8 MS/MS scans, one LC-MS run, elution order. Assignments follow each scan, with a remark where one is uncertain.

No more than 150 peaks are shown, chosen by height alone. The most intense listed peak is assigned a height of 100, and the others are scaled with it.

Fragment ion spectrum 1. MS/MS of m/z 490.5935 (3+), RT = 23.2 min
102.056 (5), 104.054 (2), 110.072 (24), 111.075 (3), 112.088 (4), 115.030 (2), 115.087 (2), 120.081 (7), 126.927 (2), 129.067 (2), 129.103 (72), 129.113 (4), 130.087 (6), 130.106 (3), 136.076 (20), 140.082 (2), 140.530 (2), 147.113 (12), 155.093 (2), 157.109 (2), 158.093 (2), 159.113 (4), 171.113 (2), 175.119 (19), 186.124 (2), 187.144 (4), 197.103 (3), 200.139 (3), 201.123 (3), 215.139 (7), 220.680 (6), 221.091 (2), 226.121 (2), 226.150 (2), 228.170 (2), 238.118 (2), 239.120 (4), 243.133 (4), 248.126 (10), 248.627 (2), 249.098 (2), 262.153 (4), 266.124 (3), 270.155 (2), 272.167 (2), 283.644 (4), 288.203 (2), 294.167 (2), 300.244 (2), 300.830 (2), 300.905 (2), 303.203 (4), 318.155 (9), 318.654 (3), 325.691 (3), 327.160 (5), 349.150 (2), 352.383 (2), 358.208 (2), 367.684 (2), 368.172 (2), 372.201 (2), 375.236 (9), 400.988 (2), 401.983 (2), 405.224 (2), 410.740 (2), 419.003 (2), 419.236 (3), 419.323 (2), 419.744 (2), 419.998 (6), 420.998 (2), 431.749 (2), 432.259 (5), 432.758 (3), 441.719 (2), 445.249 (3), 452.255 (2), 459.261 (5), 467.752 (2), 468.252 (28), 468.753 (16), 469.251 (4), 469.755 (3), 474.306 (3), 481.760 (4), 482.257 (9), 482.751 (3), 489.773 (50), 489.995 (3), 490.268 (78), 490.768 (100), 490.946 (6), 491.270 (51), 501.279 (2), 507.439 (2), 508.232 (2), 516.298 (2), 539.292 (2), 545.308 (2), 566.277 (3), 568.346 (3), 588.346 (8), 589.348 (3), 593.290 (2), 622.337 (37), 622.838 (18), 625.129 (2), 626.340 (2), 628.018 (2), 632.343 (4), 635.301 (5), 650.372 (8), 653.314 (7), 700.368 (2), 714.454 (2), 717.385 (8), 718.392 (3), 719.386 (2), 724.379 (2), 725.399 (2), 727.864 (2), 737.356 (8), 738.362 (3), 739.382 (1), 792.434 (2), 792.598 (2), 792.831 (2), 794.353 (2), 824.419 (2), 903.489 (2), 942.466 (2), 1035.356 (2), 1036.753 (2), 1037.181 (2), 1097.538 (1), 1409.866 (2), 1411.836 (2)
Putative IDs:
#1 RHNSASVENVSLR as its M+1 isotope	high
Modifications: none
Peak assignments:
ion	m/z
immonium E	102.056
immonium H	110.072
immonium H isotope	111.075
immonium R-NH3	112.088
a1	129.113
y1-H2O	157.109
y1-NH3	158.093
y1	175.119
b4-H2O++	239.120
b4++	248.126
b4++ isotope	248.627
b5++	283.644
y2	288.203
b2	294.167
b6-H2O++	318.155
b6-H2O++ isotope	318.654
b6++	327.160
y3-NH3	358.208
b7-H2O++	367.684
y3	375.236
y8++	452.255
y4	474.306
b5	566.277
y5	588.346
y5 isotope	589.348
b6-H2O	635.301
b6	653.314
y6-NH3	700.368
y6	717.385
y6 isotope	718.392
y8	903.489

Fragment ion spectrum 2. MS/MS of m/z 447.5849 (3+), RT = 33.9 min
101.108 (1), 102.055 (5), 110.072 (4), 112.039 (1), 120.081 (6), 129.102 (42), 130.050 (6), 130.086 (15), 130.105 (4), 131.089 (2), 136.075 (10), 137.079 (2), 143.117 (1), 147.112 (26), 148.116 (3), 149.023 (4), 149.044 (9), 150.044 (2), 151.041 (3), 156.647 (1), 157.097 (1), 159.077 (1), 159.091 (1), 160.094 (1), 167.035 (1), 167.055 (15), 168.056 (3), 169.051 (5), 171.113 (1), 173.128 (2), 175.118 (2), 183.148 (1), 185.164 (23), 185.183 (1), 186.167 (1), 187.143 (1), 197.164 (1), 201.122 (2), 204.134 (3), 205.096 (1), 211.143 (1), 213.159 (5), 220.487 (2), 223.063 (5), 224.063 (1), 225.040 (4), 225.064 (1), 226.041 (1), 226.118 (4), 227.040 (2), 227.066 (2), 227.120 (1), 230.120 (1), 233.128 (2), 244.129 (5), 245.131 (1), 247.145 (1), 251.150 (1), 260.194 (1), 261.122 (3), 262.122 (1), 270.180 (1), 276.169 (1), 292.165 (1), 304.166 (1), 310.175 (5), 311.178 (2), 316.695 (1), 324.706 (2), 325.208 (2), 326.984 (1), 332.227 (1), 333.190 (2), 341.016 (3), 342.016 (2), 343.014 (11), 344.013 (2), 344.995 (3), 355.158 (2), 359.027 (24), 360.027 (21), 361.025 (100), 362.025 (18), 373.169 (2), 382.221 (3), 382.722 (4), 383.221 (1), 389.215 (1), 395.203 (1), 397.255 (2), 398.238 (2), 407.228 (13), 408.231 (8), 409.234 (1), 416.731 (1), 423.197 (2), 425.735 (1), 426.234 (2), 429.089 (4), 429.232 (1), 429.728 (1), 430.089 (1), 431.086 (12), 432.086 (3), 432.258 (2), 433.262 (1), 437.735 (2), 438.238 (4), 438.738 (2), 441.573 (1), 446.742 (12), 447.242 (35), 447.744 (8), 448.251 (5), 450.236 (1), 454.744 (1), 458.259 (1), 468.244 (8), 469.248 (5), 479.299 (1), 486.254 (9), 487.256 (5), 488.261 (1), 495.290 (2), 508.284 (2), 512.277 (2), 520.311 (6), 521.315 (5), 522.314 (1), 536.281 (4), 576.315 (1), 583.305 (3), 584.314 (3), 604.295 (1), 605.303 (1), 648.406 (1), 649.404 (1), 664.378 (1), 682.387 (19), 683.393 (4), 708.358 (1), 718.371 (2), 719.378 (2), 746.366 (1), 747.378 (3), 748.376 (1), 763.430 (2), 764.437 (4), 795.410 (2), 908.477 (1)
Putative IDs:
#1 KFGVLSDNFKGK as its M+1 isotope	medium
Peak assignments:
ion	m/z
a1	101.108
immonium F	120.081
y1-H2O	129.102
y1-NH3	130.086
y1-H2O isotope	130.105
y1-NH3 isotope	131.089
y1	147.112
y1 isotope	148.116
y2	204.134
b2	276.169
b6++	316.695
y3	332.227
b3	333.190
b4	432.258
b4 isotope	433.262
precursor-NH3+++	441.573
y8++	454.744
y4	479.299
y5-NH3	576.315
y6	708.358
y8	908.477

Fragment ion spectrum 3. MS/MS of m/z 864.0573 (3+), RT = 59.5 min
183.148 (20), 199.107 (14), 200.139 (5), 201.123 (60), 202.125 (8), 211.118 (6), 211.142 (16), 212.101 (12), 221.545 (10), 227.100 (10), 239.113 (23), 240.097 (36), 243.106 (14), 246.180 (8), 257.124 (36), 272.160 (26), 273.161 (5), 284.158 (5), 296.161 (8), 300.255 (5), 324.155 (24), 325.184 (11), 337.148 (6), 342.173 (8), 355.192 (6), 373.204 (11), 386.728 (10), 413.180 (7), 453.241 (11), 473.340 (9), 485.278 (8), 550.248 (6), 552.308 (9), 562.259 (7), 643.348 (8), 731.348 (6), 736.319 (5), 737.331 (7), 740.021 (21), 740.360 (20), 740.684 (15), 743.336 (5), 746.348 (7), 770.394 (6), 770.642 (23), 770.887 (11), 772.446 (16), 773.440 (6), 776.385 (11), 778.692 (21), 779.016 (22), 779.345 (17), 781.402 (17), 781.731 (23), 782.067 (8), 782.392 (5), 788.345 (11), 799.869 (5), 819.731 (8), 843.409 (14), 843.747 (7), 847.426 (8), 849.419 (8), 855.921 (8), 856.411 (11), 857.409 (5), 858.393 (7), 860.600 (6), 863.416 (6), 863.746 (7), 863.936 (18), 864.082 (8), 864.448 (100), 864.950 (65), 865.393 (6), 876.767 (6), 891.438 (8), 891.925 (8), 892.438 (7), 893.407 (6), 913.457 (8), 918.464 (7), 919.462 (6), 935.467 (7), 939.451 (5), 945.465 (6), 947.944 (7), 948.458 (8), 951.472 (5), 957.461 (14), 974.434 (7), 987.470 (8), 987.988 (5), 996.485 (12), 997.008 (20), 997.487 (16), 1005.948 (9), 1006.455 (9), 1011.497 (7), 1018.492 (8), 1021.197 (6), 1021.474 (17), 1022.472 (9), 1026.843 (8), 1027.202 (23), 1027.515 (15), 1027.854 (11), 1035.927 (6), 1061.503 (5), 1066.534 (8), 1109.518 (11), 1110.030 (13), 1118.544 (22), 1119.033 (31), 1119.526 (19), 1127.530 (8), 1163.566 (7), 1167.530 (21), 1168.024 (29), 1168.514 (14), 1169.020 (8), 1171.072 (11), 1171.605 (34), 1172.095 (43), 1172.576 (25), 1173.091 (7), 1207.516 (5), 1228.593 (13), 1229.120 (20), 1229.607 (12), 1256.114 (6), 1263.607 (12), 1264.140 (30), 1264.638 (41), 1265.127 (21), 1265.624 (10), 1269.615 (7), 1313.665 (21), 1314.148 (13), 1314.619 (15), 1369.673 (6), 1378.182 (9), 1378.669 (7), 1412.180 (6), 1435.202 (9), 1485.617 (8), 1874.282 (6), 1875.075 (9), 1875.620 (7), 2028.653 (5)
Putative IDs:
#1 QQPPEPEWIGDGESTS[Phospho]PSDKVVK	medium
#2 QQPPEPEWIGDGES[Phospho]TSPSDKVVK	very low
These differ only in where the modification sits.
Peak assignments for the first candidate:
ion	m/z
b2-H2O	239.113
b2-NH3	240.097
y2	246.180
b2	257.124
int(PPE)	324.155
b3-NH3	337.148
y7++	386.728
int(PEW)	413.180
y4	473.340
int(PPEPE)	550.248
b5-H2O	562.259
int(PPEPEW)	736.319
y7	772.446
b7-H2O	788.345
y15++	799.869
precursor-NH3+++	858.393
y8	939.451
b8-H2O	974.434
y18++	1005.948
y18++ isotope	1006.455
y19-H3PO4++	1021.474
y10-H2O	1109.518
y21-H3PO4++	1118.544
y10	1127.530
y21++	1167.530
y21++ isotope	1168.024
y14	1485.617

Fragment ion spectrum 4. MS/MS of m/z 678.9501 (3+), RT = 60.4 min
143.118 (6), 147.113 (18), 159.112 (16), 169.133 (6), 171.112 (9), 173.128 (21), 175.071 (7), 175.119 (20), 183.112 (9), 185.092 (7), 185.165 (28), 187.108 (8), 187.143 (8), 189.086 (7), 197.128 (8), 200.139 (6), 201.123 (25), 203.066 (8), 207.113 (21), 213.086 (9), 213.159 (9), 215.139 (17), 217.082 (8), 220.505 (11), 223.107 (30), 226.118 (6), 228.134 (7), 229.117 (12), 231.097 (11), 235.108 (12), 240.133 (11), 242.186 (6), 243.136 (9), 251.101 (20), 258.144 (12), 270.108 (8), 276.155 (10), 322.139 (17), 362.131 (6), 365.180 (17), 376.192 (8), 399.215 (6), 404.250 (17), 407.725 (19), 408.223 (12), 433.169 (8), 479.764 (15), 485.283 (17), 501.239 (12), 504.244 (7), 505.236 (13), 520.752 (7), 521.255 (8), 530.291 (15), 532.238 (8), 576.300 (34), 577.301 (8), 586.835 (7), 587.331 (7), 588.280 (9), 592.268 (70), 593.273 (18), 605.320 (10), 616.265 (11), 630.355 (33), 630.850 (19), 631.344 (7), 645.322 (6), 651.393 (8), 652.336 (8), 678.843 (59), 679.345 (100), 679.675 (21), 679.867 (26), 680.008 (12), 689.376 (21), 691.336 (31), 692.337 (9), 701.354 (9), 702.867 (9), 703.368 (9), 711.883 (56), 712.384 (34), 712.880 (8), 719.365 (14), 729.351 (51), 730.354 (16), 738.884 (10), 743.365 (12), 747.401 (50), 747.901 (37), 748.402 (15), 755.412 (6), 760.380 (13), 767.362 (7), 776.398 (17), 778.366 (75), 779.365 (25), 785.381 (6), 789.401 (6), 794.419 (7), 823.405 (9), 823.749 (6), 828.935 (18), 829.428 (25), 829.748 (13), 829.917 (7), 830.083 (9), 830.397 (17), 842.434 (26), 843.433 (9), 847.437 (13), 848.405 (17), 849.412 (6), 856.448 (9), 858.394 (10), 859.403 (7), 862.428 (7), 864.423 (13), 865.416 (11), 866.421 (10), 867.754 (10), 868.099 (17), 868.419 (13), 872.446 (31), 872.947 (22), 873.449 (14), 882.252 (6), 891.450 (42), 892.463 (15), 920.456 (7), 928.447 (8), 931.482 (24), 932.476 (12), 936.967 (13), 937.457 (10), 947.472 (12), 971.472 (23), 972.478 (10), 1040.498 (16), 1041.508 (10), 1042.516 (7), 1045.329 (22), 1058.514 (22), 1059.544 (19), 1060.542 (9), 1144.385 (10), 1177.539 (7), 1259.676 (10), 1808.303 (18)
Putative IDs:
#1 DSSTC[Cysteinyl]PGDYVLSVSENSR	medium
Peak assignments:
ion	m/z
a2	175.071
y1	175.119
b2	203.066
y3	376.192
y4	505.236
y5	592.268
y5 isotope	593.273
y6	691.336
y6 isotope	692.337
y7	778.366
y7 isotope	779.365
b8	882.252
y8	891.450
b9	1045.329
b10	1144.385

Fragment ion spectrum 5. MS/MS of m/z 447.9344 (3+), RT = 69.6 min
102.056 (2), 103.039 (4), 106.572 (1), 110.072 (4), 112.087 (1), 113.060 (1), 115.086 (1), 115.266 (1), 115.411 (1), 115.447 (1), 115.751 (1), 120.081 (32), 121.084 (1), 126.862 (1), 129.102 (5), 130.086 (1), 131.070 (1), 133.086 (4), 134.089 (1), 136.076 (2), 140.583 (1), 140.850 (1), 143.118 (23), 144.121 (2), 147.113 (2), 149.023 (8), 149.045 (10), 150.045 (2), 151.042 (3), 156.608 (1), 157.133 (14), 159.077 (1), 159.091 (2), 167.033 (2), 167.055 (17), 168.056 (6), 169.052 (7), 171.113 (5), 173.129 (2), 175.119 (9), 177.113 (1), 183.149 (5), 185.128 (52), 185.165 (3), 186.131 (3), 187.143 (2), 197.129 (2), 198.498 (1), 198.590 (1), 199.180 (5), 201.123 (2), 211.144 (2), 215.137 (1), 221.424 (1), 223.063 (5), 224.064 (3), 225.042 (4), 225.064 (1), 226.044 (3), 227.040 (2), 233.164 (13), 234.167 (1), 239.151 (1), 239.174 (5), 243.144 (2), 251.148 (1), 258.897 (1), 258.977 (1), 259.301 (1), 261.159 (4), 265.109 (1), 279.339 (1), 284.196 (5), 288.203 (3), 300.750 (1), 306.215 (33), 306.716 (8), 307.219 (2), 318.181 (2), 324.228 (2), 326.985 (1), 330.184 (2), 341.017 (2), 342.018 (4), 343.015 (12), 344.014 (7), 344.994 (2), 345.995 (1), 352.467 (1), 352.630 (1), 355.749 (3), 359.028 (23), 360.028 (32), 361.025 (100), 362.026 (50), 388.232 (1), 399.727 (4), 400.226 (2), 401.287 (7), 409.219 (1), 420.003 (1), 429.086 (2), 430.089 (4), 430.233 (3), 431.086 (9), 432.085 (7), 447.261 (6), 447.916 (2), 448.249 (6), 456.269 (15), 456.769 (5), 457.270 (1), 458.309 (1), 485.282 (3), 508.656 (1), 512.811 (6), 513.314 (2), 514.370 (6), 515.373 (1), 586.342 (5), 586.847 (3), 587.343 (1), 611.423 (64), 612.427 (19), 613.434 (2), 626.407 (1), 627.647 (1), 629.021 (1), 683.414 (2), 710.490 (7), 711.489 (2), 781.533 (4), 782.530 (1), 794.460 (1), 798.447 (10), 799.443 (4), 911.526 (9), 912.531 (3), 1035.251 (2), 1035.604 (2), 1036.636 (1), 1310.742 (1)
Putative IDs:
#1 GLFIIDD[Dehydrated]KGILR	low
#2 GLFIID[Dehydrated]DKGILR	very low
These differ only in where the modification sits.
Peak assignments for the first candidate:
ion	m/z
immonium R-NH3	112.087
immonium F	120.081
immonium F isotope	121.084
a2	143.118
a2 isotope	144.121
b2	171.113
y1	175.119
y2	288.203
b3	318.181
y7++	399.727
y7++ isotope	400.226
y3	401.287
y8++	456.269
y8++ isotope	456.769
y8++ 2nd isotope	457.270
y4	458.309
y9++	512.811
y9++ isotope	513.314
y10++	586.342
y10++ isotope	586.847
y10++ 2nd isotope	587.343
y6	683.414
y7	798.447
y8	911.526
y8 isotope	912.531

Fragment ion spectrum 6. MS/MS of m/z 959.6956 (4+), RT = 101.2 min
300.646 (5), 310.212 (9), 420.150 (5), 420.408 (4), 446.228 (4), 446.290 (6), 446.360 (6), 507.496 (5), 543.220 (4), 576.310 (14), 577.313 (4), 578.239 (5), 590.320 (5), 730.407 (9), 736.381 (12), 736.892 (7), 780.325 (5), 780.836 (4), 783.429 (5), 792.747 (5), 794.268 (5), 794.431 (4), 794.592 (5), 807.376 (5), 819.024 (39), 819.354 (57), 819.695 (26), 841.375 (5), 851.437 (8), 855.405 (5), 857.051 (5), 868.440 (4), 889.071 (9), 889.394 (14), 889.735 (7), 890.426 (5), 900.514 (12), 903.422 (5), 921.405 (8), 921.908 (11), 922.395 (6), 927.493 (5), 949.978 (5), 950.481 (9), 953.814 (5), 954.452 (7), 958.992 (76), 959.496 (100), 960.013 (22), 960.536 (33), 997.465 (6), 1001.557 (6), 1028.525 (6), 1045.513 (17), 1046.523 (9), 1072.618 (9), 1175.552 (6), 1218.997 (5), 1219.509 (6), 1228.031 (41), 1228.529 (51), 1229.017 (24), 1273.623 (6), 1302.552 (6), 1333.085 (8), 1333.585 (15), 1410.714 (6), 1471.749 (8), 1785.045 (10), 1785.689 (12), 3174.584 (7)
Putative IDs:
#1 FHNQQDAENAFQEFVESQSTDFYATGINQLISR as its M+1 isotope	fairly high
Modifications: none
Peak assignments:
ion	m/z
b10++	578.239
y6	730.407
b13++	780.325
b7	841.375
y8	900.514
y9	1001.557
y10	1072.618
b11	1302.552

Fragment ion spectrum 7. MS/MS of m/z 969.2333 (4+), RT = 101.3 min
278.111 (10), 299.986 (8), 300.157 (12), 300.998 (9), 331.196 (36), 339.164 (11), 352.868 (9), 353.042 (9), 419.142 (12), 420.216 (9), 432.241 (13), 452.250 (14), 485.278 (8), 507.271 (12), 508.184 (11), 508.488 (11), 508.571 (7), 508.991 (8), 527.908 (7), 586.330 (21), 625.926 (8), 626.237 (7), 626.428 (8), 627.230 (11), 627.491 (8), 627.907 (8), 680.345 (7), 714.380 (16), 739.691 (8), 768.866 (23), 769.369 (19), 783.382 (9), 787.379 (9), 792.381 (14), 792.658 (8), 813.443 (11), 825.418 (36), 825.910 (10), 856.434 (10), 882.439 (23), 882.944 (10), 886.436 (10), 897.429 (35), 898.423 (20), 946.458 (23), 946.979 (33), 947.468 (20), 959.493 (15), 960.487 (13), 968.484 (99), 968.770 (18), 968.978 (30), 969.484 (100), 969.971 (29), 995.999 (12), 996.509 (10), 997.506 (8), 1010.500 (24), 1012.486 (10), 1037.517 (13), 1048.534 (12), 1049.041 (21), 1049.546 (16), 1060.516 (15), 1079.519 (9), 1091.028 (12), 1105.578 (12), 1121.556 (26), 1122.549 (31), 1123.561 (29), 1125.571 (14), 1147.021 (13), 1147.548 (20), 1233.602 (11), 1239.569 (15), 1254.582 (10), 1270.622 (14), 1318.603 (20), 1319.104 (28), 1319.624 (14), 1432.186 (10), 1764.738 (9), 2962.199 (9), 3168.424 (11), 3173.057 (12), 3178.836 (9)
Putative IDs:
#1 DSGHAGARDIVSIQELIEVEEEEEILLNSYTTPSK as its M+2 isotope	fairly high
Modifications: none
Peak assignments:
ion	m/z
y3	331.196
y4	432.241
b15++	768.866
b15++ isotope	769.369
y7	783.382
b16++	825.418
y8	897.429
b18++	946.458
b19++	995.999
b19++ isotope	996.509
y9	1010.500
b20++	1060.516
b11	1079.519
y10-H2O	1105.578
b31+++	1147.548
b24++	1318.603
b24++ isotope	1319.104

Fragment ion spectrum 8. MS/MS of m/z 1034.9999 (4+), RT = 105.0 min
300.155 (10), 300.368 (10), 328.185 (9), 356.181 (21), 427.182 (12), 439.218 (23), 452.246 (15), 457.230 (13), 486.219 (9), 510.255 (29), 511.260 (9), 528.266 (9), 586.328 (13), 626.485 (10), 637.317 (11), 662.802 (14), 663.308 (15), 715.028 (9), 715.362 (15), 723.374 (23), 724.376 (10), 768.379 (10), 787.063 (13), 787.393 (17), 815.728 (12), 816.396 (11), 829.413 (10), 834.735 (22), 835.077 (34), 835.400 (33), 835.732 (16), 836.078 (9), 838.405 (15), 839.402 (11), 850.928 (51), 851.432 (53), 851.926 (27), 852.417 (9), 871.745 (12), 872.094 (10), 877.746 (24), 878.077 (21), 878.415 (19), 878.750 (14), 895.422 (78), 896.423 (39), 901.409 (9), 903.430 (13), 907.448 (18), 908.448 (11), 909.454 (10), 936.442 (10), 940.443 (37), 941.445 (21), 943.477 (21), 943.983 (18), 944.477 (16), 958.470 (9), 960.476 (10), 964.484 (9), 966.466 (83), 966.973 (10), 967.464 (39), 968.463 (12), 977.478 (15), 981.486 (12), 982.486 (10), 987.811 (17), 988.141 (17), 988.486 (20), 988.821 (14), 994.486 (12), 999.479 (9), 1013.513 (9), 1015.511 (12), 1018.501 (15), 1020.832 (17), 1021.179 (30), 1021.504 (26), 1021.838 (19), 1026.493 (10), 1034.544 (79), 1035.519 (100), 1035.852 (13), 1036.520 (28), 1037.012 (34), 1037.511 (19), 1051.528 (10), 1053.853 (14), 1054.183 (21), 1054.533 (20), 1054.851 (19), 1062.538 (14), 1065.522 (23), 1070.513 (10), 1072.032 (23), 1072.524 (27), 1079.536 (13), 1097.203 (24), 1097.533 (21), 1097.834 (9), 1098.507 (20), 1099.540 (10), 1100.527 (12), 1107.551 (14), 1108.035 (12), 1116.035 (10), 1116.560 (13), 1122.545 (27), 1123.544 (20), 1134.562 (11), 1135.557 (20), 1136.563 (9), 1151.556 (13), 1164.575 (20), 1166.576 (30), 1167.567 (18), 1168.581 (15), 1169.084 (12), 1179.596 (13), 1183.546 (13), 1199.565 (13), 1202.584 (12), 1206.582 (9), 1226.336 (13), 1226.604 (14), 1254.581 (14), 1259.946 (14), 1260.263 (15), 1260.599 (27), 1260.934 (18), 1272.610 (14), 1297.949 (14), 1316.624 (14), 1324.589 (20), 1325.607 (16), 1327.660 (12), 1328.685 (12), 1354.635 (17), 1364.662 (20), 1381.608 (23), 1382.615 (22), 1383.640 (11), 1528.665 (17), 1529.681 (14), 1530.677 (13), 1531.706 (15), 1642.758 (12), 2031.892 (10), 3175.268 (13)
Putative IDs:
#1 LQEDPPAGVSGAPSENNIM[Oxidation]VWNAVIFGPEGTPFEDGTFK as its M+3 isotope	low
Peak assignments:
ion	m/z
y4	452.246
b4	486.219
y12++	662.802
b6-NH3	663.308
b9	907.448
b9 isotope	908.448
b9 2nd isotope	909.454
y8	940.443
y8 isotope	941.445
b10	994.486
y10	1098.507
b12	1122.545
b12 isotope	1123.544
b13-NH3	1202.584
y12	1324.589
y13	1381.608
y13 isotope	1382.615
y14	1528.665
y14 isotope	1529.681
y14 2nd isotope	1530.677
b16-H2O	1531.706

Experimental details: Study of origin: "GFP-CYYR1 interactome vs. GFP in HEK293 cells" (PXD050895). Species sampled: Homo sapiens. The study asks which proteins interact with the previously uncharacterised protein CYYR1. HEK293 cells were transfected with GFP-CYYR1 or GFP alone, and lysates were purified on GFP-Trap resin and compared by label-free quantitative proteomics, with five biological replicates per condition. Sample conditions: strain: HEK293; material: cell lysate; extract: GFP-Trap affinity pull-down. The proteins underwent trypsin digestion. The spectra come from Q Exactive HF-X, and fragmentation was by HCD.